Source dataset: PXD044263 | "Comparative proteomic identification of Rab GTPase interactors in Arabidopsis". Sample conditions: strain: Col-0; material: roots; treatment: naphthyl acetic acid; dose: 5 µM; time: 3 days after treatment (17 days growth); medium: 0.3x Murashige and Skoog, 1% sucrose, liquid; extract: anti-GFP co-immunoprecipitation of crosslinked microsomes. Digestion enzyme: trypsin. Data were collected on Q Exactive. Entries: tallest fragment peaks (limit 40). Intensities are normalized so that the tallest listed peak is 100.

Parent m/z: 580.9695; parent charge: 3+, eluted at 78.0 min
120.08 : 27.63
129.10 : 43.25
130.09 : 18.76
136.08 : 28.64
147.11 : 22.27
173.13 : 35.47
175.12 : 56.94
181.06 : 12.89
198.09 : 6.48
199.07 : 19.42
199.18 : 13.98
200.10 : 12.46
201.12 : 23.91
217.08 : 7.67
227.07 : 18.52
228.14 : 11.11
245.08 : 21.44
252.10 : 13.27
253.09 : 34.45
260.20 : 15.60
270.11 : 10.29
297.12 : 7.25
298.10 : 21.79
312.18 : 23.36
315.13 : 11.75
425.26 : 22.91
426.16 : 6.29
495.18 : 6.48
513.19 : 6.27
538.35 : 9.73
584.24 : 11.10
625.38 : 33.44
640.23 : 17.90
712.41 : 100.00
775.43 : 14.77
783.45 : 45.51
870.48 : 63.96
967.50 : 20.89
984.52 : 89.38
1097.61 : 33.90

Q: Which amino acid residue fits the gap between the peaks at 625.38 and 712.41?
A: Between the peaks lies a gap of 87.03, matching serine (S), for which the residue mass is 87.03.

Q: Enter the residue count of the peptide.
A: 16 amino acid residues.

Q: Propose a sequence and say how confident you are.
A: EDAQSIINSASSLLHR - 99%

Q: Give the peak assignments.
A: SI-CO internal at 173.13, y1 at 175.12, AQ internal at 200.10, SI internal at 201.12, a2 at 217.08, b2-H2O at 227.07, IN internal at 228.14, b2 at 245.08, b3-H2O at 298.10, y2 at 312.18, DAQ internal at 315.13, y3 at 425.26, b4-H2O at 426.16, b5-H2O at 513.19, y5 at 625.38, y6 at 712.41, y7 at 783.45, y8 at 870.48, y9-NH3 at 967.50, y9 at 984.52, y10 at 1097.61

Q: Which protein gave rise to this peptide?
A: Phosphoinositide phospholipase C 2 (PLC2, Q39033), residues 61 to 76; the same sequence is also encoded elsewhere (other genes: 1).

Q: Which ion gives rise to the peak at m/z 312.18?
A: It is y2 at m/z 312.18: the last 2 residues (HR), charge 1+.